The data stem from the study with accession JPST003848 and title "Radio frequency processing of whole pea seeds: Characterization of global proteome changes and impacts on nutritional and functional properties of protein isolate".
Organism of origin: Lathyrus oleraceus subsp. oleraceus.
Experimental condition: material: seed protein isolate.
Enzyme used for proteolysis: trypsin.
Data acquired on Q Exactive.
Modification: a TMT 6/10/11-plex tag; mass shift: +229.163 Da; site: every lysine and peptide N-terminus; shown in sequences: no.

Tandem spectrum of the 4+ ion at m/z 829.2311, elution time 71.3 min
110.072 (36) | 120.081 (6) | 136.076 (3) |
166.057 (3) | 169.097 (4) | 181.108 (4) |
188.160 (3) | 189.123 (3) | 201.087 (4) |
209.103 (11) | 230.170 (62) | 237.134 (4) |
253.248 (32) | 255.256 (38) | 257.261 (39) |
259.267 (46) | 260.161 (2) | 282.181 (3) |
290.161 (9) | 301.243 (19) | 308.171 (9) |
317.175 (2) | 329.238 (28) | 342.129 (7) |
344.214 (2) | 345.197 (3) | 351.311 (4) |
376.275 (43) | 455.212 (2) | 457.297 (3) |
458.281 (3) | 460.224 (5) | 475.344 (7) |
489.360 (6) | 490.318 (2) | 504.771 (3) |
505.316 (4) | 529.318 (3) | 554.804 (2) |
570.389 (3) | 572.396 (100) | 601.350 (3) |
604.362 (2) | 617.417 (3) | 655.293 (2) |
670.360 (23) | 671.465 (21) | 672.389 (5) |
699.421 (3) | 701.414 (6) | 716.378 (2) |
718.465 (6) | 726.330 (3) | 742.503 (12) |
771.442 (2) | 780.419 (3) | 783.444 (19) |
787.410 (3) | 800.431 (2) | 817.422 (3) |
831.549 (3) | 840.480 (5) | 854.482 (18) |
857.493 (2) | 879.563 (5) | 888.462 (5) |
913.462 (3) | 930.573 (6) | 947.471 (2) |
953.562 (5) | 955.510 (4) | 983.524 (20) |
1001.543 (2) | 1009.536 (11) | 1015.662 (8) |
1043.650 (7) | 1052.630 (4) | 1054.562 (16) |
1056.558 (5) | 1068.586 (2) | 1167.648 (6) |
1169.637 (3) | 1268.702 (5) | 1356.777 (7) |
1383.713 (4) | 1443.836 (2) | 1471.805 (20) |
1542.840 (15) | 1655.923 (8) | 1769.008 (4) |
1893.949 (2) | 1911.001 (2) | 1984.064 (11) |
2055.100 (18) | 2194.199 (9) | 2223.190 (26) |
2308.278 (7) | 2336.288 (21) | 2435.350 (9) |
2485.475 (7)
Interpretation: VPEDLAEAITDNKEAPAIVHAVPVK
Estimated confidence: confident
Monoisotopic mass: 3312.8902 Da
Bonds covered: 19 of 24
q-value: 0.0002
Measured neutral mass: 3312.895 Da
Peak assignments:
mz,ion
376.275,y1 +K
475.344,y2 +V
572.396,y3 +P
671.465,y4 +V
742.503,y5 +A
879.563,y6 +H
329.238,b1 +V
670.360,b4 +PED
783.444,b5 +L
854.482,b6 +A
983.524,b7 +E
1054.562,b8 +A
1167.648,b9 +I
1268.702,b10 +T
1383.713,b11 +D
1984.064,b14 +NKE
2055.100,b15 +A
2223.190,b17 +PA
2336.288,b18 +I
2435.350,b19 +V
301.243,a1
2308.278,a18
169.097,int(AP)
181.108,int(HA-CO)
201.087,int(AE)
209.103,int(HA)
237.134,int(VH)
282.181,int(PAI)
308.171,int(VHA)
342.129,int(PED)
455.212,int(PEDL)
601.350,int(NKE)
655.293,int(PEDLAE)
672.389,int(NKEA)
716.378,int(DNKE)
110.072,imm. H
230.170,intact tag
Likely interfering peptide: DDLKLPTDDALLTQIK, 3+, precursor 829.49. Ions: b2 460.224, y2 489.360, y3 617.417, y4 718.465, y5 831.549, b5 1043.650, b8 1356.777, b9 1471.805, b10 1542.840, b11 1655.923, b12 1769.008